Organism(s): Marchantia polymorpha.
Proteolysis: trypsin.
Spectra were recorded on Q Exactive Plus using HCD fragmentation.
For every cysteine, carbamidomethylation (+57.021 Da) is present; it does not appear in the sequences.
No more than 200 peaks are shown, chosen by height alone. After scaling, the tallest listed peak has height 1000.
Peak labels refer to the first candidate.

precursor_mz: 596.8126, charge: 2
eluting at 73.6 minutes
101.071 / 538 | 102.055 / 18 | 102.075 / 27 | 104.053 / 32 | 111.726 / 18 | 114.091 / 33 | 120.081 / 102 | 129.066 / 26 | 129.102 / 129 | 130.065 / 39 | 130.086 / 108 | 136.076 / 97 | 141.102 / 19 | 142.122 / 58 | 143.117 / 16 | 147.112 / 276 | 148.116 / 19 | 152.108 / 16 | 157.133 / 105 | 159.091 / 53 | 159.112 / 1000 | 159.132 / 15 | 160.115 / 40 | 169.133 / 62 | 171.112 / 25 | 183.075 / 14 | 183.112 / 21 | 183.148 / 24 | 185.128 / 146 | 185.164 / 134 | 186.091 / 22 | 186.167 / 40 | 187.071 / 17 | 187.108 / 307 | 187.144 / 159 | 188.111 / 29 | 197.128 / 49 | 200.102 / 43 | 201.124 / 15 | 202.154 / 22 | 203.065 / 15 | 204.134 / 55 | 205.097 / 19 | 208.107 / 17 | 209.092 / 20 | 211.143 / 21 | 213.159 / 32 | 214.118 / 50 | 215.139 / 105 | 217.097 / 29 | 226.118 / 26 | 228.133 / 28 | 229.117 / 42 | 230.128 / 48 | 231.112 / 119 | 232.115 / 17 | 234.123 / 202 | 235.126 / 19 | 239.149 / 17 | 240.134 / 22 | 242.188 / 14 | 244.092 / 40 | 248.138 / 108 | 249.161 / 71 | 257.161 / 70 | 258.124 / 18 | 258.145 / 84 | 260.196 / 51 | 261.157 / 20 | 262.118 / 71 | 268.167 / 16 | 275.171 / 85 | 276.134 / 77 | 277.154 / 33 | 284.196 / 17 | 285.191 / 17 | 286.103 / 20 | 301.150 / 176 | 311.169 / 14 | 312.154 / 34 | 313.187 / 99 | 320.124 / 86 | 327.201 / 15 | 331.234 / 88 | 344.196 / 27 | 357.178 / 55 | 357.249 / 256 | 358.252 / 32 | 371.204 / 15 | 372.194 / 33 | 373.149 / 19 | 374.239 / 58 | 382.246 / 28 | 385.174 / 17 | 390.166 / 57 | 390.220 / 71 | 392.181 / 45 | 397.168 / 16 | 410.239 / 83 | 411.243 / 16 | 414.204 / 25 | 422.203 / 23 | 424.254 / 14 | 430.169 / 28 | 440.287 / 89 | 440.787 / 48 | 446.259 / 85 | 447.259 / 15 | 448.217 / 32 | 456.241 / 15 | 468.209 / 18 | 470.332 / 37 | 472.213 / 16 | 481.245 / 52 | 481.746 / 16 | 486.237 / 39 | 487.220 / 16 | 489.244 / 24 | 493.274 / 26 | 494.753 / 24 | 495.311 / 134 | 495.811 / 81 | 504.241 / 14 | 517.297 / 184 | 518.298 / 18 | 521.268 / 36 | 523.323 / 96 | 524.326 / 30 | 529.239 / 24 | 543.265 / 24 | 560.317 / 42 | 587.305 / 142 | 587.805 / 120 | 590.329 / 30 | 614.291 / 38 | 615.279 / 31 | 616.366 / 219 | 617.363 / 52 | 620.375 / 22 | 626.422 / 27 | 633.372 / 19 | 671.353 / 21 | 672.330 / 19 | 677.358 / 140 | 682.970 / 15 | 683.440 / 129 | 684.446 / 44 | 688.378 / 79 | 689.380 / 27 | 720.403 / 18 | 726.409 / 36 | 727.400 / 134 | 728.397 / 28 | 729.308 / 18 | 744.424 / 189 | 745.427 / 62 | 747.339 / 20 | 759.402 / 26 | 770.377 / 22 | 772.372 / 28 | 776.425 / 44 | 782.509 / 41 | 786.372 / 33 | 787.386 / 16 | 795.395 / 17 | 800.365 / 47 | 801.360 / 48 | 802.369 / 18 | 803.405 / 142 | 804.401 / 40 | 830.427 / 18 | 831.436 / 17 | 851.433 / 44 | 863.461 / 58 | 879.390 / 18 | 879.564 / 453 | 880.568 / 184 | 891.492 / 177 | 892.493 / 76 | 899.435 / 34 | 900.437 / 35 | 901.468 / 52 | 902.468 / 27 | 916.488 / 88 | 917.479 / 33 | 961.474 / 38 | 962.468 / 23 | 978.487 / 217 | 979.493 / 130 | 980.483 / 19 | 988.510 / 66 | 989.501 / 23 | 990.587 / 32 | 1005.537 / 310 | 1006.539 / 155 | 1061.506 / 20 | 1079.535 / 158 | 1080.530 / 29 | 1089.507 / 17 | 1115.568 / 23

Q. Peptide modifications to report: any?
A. No reportable modification.

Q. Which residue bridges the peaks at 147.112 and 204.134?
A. The distance between the peaks is 57.022, which fits the residue mass of glycine (G), 57.021.

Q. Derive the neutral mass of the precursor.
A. The value is 1191.611 Da, the product of (m/z − 1.00728) and 2.

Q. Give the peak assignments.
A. {"129.102": "y1-H2O", "130.086": "y1-NH3", "147.112": "y1", "148.116": "y1 isotope", "159.091": "imm(W)", "187.108": "y2-NH3", "187.144": "a2", "188.111": "y2-NH3 isotope", "197.128": "b2-H2O", "204.134": "y2", "215.139": "b2", "312.154": "b3-H2O", "590.329": "y5", "677.358": "y6", "759.402": "y7-NH3", "776.425": "y7", "863.461": "y8", "978.487": "y9", "979.493": "y9 isotope", "989.501": "b9", "1079.535": "y10", "1080.530": "y10 isotope"}

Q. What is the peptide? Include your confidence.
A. ITDSVSSLWGK, 99%
Likely co-fragmented peptide: SVNFQVADALK, 2+, precursor 596.32. Ions: y2 260.196, b3 301.150, y3 331.234, y4 446.259, b4 448.217, y5 517.297, y6 616.366, y7 744.424, y8 891.492, y9 1005.537